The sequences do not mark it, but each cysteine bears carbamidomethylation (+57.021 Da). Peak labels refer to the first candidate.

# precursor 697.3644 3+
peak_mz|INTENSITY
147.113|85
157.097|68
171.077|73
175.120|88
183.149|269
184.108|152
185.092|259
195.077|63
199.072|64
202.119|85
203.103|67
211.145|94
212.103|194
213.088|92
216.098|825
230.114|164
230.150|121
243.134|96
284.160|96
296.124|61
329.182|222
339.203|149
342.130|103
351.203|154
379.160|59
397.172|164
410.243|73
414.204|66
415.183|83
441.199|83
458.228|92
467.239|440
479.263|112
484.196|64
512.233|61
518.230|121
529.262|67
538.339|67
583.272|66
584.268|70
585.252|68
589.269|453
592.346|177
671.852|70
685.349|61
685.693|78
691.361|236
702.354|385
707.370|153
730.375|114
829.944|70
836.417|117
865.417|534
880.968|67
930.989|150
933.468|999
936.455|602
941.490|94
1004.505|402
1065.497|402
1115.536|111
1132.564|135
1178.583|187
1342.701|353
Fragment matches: y(1) (147.113), PI-CO internal (183.149), TT-H2O internal (185.092), a(2) (202.119), TT internal (203.103), PI internal (211.145), b(2)-H2O (212.103), b(2)-NH3 (213.088), b(2) (230.114), TK internal (230.150), PIQ internal (339.203), PED internal (342.130), y(3) (351.203), PIQA internal (410.243), b(4)-NH3 (415.183), y(8)-H2O^2+ (458.228), y(8)^2+ (467.239), y(4) (479.263), PEDLQ internal (583.272), y(5) (592.346), y(12)^2+ (671.852), precursor-H2O^3+ (691.361), y(6) (707.370), b(7)-H2O (730.375), y(15)^2+ (829.944), y(7) (836.417), y(17)^2+ (930.989), y(8) (933.468), b(9)-NH3 (941.490), y(9) (1004.505), y(10)-NH3 (1115.536), y(10) (1132.564), y(12) (1342.701)
Proposed peptide: QTTTSTKPIQAPEDLQGFK
Conf.: 99%
Molecular formula: C91H148N24O32; Precursor error: +1.1 ppm; Cleavages seen: 12 of 18; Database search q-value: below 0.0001; Protein match: TRAP dicarboxylate transporter, DctP subunit (Pden_4817, A1BBI4)

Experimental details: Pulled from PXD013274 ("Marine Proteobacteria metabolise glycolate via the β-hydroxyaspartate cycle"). The sample was sourced from Paracoccus denitrificans PD1222. Cleaved with trypsin. Which instrument? Q Exactive.